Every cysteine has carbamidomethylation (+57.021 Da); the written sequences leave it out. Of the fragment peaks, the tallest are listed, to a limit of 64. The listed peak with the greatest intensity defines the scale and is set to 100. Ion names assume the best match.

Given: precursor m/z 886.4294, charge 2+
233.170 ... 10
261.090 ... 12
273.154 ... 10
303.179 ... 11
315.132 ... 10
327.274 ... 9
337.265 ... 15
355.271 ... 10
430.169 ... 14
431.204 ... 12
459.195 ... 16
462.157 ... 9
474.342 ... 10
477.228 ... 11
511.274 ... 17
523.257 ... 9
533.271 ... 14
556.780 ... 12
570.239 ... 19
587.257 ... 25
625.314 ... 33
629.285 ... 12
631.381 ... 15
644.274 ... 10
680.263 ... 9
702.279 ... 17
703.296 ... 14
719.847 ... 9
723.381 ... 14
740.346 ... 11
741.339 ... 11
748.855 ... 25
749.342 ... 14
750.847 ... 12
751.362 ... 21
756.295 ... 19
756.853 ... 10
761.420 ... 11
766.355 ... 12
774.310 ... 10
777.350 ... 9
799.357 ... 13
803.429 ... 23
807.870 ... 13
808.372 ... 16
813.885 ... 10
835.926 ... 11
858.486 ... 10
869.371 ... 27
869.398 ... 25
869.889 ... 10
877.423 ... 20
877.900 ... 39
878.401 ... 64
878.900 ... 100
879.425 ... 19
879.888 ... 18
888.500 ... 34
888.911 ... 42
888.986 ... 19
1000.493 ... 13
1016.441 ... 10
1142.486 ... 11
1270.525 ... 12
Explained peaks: 533.271 is y4 | 749.342 is y6 +SE | 1270.525 is y11 | 355.271 is b3 +KIL | 631.381 is b5 +FE | 803.429 is b7 +GD | 748.855 is b13^2 | 740.346 is b13-NH3^2 | 327.274 is a3 | 877.423 is p-H2O^2
Suggested sequence: KILFEGDGYSEAWEK (99%)
Modified residues: none
Molecular formula: C82H118N18O26
Intensity explained: 14%
Backbone bonds with an ion: 7 of 14
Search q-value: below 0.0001

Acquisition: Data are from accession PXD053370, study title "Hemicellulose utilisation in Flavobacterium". Species sampled: Flavobacterium sp. F52. Conditions of this sample: strain: DSM2064 (UW101); material: whole cells; medium: minimal A medium with xyloglucan. The protein sample was treated with trypsin for digestion. The measurements were made on Orbitrap Fusion.